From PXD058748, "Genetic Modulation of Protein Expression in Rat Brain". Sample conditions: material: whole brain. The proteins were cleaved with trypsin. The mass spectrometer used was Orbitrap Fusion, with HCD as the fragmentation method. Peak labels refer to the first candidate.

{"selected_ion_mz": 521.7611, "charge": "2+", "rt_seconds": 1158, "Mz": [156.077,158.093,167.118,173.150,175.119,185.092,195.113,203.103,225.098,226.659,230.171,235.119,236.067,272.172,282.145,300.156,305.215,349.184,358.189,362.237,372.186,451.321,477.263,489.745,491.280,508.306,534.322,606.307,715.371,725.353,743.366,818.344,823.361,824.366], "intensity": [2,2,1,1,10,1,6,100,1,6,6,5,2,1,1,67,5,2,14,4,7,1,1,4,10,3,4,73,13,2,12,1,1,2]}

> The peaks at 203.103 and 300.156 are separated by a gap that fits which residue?
Spacing 97.053 -> proline (P), residue mass 97.053.

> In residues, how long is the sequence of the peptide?
7 amino acid residues.

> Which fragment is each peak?
203.103: y2, 606.307: b3, 300.156: y3, 715.371: a4, 743.366: b4, 491.280: b2, 372.186: b4++, 195.113: PP internal, 305.215: intact tag, 235.119: HP internal, 362.237: b1, 725.353: b4-H2O, 185.092: y2-H2O, 167.118: PP-CO internal, 282.145: y3-H2O

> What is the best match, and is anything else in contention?
* [+304.2071]-GEDHPPS: 90%

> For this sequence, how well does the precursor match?
The calculated m/z comes out at 521.7599, for an error of +2.4 ppm.

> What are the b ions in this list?
b1, b2, b3 and b4.

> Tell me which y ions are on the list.
y2 and y3.